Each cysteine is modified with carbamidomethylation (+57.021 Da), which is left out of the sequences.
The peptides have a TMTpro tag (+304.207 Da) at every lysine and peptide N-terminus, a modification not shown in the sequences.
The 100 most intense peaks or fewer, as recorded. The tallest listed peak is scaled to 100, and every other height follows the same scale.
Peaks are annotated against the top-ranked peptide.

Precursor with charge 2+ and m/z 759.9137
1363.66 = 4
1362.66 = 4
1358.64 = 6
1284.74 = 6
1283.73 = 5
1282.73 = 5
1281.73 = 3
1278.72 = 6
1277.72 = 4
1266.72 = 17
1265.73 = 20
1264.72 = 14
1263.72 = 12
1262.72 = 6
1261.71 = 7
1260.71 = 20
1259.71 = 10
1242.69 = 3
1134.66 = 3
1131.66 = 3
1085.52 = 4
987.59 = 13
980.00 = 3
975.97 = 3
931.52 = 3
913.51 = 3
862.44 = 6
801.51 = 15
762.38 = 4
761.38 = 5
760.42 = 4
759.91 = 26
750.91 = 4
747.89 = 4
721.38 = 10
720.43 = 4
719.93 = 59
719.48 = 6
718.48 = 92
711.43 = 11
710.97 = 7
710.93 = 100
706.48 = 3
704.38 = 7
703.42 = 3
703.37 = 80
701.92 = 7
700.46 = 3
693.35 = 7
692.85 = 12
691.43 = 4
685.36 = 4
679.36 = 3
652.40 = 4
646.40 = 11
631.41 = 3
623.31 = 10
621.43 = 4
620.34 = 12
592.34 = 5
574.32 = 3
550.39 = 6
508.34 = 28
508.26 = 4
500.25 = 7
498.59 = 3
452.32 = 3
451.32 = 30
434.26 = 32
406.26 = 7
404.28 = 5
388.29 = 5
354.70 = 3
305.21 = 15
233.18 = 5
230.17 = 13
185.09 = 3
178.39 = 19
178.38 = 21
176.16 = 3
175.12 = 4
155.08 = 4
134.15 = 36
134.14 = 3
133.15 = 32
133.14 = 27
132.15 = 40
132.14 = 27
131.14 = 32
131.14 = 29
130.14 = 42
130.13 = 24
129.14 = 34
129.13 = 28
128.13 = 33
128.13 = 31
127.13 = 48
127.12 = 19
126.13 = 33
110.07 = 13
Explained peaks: 126.13 [tag reporter], 127.12 [tag reporter], 127.13 [tag reporter], 128.13 [tag reporter], 128.13 [tag reporter], 129.13 [tag reporter], 129.14 [tag reporter], 130.13 [tag reporter], 130.14 [tag reporter], 131.14 [tag reporter], 131.14 [tag reporter], 132.14 [tag reporter], 132.15 [tag reporter], 133.14 [tag reporter], 133.15 [tag reporter], 134.14 [tag reporter], 134.15 [tag reporter], 305.21 [intact tag], 406.26 [a1+], 434.26 [b1+], 451.32 [y1+], 452.32 [y1+ isotope], 508.34 [y2+], 592.34 [a2+], 620.34 [b2+], 621.43 [y3+], 700.46 [y4-H2O+], 703.37 [b3-H3PO4+], 704.38 [b3-H3PO4+ isotope], 710.93 [precursor-H3PO4++], 711.43 [precursor-H3PO4++ isotope], 718.48 [y4+], 719.48 [y4+ isotope], 750.91 [precursor-H2O++], 759.91 [precursor++], 760.42 [precursor++ isotope], 801.51 [y5-H3PO4+], 913.51 [b5-H3PO4+], 987.59 [y6-H3PO4+]
Hits:
#1 EWT[Phospho]PLGK | 0.99
Precursor error: -0.8 ppm; Backbone bonds with an ion: 6 of 6; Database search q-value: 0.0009; Organism: Mus musculus; Observed mass: 1517.813 Da

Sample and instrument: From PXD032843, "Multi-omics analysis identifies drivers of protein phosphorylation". Taxon: Mus musculus. Experimental condition: strain: Collaborative Cross strains (mixed in multiplex); material: kidney; treatment: fasted 6 hours; extract: Fe-NTA phosphopeptide enrichment; multiplexed samples: male and female mice of 58 Collaborative Cross strains plus pooled reference. Peptides were generated by digestion with trypsin. The method of fragmentation was HCD.